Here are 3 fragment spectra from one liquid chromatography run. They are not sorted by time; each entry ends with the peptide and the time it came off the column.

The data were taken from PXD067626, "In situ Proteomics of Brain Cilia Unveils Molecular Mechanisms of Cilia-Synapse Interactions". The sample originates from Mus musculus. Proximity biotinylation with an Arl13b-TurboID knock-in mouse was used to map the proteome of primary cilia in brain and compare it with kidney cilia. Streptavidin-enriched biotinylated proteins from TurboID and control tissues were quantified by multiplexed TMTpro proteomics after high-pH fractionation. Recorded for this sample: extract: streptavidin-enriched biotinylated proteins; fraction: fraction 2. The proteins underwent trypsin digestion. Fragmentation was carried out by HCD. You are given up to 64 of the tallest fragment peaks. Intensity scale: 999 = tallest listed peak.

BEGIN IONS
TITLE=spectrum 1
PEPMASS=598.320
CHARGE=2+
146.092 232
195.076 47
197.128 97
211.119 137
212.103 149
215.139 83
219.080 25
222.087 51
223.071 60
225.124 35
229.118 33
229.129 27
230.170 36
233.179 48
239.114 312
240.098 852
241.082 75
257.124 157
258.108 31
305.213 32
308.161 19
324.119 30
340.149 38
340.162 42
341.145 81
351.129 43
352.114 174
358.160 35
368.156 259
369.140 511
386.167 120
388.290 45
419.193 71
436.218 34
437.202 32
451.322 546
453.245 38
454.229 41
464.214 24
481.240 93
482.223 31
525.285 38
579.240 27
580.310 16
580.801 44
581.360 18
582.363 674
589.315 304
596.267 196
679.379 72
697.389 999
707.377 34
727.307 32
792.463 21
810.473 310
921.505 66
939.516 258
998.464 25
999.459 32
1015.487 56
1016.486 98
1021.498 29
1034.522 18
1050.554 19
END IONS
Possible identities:
1. QQEIDMK[+304.2071] - secure
Fragment ions: 229.12 -> ID internal, 229.13 -> a2, 239.11 -> b2-H2O, 240.10 -> b2-NH3, 257.12 -> b2, 258.11 -> QE internal, 305.21 -> intact tag, 340.15 -> EID-H2O internal, 358.16 -> EID internal, 368.16 -> b3-H2O, 369.14 -> b3-NH3, 386.17 -> b3, 451.32 -> y1, 481.24 -> b4-H2O, 482.22 -> b4-NH3, 525.29 -> y6-H2O++, 582.36 -> y2, 589.32 -> p-H2O++, 596.27 -> b5-H2O, 679.38 -> y3-H2O, 697.39 -> y3, 727.31 -> b6-H2O, 792.46 -> y4-H2O, 810.47 -> y4, 921.51 -> y5-H2O, 939.52 -> y5, 1050.55 -> y6-NH3
Eluted at 13.7 min

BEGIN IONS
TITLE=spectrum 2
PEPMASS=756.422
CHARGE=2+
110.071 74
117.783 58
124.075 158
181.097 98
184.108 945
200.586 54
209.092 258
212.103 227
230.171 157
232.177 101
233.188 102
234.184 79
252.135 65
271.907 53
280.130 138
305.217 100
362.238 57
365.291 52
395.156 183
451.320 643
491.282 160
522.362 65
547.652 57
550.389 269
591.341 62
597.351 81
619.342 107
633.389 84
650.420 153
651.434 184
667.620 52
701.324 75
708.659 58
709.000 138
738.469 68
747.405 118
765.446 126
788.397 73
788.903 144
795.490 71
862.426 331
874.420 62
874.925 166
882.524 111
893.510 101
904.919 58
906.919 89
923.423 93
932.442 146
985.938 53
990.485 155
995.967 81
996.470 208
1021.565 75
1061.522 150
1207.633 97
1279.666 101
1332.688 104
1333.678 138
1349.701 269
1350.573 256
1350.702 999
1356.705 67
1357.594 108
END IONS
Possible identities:
1. [+304.2071]-GEGAQN[+0.9840]QAK[+304.2071] - secure
Fragment ions: 305.22 -> intact tag, 362.24 -> b1, 451.32 -> y1, 491.28 -> b2, 522.36 -> y2, 619.34 -> b4, 633.39 -> y3-NH3, 650.42 -> y3, 747.41 -> b5, 765.45 -> y4, 862.43 -> b6, 893.51 -> y5, 990.49 -> b7, 1021.57 -> y7, 1061.52 -> b8
Eluted at 7.5 min

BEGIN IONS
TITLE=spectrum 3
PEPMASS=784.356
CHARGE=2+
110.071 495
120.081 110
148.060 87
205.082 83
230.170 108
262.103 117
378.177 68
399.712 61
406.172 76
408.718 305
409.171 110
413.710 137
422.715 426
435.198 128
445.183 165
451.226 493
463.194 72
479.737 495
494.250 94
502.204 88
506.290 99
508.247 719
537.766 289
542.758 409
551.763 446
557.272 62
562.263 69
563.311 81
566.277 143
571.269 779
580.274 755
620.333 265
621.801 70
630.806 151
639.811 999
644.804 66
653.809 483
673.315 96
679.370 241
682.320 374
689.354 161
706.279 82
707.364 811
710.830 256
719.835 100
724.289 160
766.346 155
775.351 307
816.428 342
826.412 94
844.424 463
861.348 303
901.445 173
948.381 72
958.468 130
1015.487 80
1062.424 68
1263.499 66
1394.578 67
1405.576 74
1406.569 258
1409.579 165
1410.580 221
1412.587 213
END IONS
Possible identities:
1. [+304.2071]-GGSGGSHGGGSGFGGE - secure
Fragment ions: 110.07 -> Imm-H, 120.08 -> Imm-F, 148.06 -> y1, 205.08 -> y2, 262.10 -> y3, 409.17 -> y4, 451.23 -> b8++, 479.74 -> b9++, 506.29 -> b3, 508.25 -> b10++, 542.76 -> b11-H2O++, 551.76 -> b11++, 563.31 -> b4, 571.27 -> b12-H2O++, 580.27 -> b12++, 620.33 -> b5, 644.80 -> b13-H2O++, 653.81 -> b13++, 673.32 -> b14-H2O++, 679.37 -> a6, 682.32 -> b14++, 689.35 -> b6-H2O, 706.28 -> y9-H2O, 707.36 -> b6, 710.83 -> b15++, 724.29 -> y9, 775.35 -> p-H2O++, 816.43 -> a7, 826.41 -> b7-H2O, 844.42 -> b7, 861.35 -> y10, 901.45 -> b8, 948.38 -> y11, 958.47 -> b9, 1015.49 -> b10, 1062.42 -> y13
Eluted at 6.3 min